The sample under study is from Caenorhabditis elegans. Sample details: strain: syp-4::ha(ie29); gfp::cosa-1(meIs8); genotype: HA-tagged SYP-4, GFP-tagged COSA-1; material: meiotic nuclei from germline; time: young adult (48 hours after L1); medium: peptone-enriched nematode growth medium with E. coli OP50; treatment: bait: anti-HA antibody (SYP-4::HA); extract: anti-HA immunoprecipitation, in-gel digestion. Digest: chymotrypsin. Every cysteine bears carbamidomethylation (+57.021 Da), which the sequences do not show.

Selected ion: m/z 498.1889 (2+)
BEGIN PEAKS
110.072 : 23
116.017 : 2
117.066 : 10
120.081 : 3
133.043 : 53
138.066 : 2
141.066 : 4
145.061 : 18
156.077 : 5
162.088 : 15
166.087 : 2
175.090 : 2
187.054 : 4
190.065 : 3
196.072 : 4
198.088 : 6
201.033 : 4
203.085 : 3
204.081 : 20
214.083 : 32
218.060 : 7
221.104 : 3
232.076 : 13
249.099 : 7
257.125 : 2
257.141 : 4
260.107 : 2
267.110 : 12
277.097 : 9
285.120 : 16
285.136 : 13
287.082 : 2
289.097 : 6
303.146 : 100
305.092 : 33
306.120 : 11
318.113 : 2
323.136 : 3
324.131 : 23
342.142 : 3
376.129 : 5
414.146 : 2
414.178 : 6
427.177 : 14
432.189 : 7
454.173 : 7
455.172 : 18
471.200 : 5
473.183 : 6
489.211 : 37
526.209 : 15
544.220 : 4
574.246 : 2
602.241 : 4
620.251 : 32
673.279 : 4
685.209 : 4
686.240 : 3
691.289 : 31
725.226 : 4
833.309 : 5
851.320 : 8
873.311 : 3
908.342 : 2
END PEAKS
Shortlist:
1) SGCAMGEHF, probability 0.99
Mods: only the fixed ones
Chemical formula: C40H58N12O14S2
Precursor error: -0.4 ppm
Share of listed intensity explained: 76%
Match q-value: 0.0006
Species: Caenorhabditis elegans
Annotation: 110.072 Imm-H, 117.066 a2+, 120.081 Imm-F, 133.043 Imm-C(cam), 145.061 b2+, 166.087 y1+, 175.090 int(AM-CO), 190.065 int(GC-CO), 203.085 int(AM), 204.081 int(CA-CO), 218.060 int(GC), 232.076 int(CA), 249.099 int(EH-H2O), 260.107 int(AMG), 267.110 int(EH), 277.097 a3+, 285.136 y2-H2O+, 287.082 b3-H2O+, 289.097 int(GCA), 303.146 y2+, 305.092 b3+, 306.120 int(GEH-H2O), 318.113 int(MGE), 324.131 int(GEH), 376.129 b4+, 414.178 y3-H2O+, 432.189 y3+, 455.172 int(MGEH), 471.200 y4-H2O+, 489.211 y4+, 602.241 y5-H2O+, 620.251 y5+, 673.279 y6-H2O+, 691.289 y6+, 833.309 y7-H2O+, 851.320 y7+, 908.342 y8+